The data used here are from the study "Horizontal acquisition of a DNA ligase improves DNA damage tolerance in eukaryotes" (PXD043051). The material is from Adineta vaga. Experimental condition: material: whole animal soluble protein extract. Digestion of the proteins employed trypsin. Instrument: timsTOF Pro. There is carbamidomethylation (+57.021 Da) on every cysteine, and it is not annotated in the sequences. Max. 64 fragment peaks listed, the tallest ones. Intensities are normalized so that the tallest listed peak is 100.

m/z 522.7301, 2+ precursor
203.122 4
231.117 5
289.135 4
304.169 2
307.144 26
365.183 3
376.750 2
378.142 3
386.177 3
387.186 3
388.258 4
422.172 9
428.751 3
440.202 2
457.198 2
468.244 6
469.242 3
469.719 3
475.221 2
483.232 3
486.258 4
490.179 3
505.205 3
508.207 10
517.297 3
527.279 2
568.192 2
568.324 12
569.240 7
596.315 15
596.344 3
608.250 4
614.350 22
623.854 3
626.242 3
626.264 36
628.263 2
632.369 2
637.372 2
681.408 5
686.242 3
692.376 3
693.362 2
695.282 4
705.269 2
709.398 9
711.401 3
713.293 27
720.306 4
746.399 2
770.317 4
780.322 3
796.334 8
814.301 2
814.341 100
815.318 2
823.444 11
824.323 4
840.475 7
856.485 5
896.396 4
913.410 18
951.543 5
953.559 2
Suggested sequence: MVTSGFDCK [0.99]
Elemental formula: C43H69N11O15S2
Theoretical neutral mass: 1043.4416 Da
Error: +3.9 ppm
Share of listed intensity explained: 55%
Backbone bonds with an ion: 7 of 8
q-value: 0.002
Observed mass: 1043.446 Da
Peptide ends: one end was not made by the enzyme
Stretches of unproven order: C8-K9
Annotation:
mz,ion
203.122,a2
231.117,b2
289.135,y2-H2O
304.169,a3
307.144,y2
422.172,y3
569.240,y4
608.250,y5-H2O
626.264,y5
695.282,y6-H2O
713.293,y6
720.306,b7-H2O
796.334,y7-H2O
814.341,y7
913.410,y8